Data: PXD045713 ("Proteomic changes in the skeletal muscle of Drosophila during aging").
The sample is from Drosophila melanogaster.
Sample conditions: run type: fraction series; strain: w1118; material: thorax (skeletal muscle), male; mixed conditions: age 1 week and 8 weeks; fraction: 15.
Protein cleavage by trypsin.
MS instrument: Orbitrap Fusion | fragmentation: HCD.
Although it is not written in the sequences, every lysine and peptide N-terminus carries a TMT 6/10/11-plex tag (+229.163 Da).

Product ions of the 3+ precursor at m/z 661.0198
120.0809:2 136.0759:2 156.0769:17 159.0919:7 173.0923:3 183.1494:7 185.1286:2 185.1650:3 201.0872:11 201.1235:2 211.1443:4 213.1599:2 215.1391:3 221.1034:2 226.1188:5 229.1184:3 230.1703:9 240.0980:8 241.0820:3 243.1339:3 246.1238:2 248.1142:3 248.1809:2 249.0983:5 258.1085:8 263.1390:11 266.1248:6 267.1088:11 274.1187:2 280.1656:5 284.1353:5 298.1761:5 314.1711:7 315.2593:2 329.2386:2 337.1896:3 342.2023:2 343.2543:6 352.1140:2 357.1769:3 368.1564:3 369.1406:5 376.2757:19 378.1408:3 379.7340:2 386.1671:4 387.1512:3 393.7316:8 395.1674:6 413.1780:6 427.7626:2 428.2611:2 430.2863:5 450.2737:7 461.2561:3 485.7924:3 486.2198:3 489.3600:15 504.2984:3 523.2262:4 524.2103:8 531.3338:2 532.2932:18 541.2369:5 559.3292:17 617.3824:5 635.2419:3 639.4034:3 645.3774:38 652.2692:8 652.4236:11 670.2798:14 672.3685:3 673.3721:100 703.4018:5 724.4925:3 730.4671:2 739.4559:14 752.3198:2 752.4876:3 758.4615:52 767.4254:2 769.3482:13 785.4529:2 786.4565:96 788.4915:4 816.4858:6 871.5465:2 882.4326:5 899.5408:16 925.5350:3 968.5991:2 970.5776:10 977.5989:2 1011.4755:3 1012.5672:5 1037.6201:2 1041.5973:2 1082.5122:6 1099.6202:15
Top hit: LSENLIAELVEQEQH
Probability correct: 99%
Elemental formula: C83[13C]4H142N21[15N]O30
Mass error: +0.5 ppm
Bonds covered: 14 of 14
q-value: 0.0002
Species: Drosophila melanogaster
Measured neutral mass: 1980.038 Da
Order not shown by the fragments: none
Assignments:
* 156.0769 = y1
* 173.0923 = internal AE-CO
* 185.1286 = internal IA
* 185.1650 = internal LV-CO
* 201.0872 = internal AE
* 201.1235 = internal VE-CO
* 213.1599 = internal LV
* 215.1391 = internal EL-CO
* 229.1184 = internal VE
* 230.1703 = intact tag
* 240.0980 = internal EQ-H2O
* 243.1339 = internal EL
* 258.1085 = internal EQ
* 266.1248 = y2-H2O
* 267.1088 = y2-NH3
* 284.1353 = y2
* 314.1711 = internal IAE
* 315.2593 = a1
* 342.2023 = internal ELV
* 343.2543 = b1
* 357.1769 = internal ENL
* 368.1564 = internal QEQ-H2O
* 369.1406 = internal EQE-H2O
* 386.1671 = internal QEQ
* 387.1512 = internal EQE
* 395.1674 = y3-H2O
* 413.1780 = y3
* 430.2863 = b2
* 486.2198 = internal VEQE
* 523.2262 = y4-H2O
* 524.2103 = y4-NH3
* 531.3338 = a3
* 541.2369 = y4
* 559.3292 = b3
* 645.3774 = a4
* 652.2692 = y5-H2O
* 670.2798 = y5
* 673.3721 = b4
* 752.3198 = y6-NH3
* 758.4615 = a5
* 769.3482 = y6
* 786.4565 = b5
* 871.5465 = a6
* 882.4326 = y7
* 899.5408 = b6
* 970.5776 = b7
* 1011.4755 = y8
* 1082.5122 = y9
* 1099.6202 = b8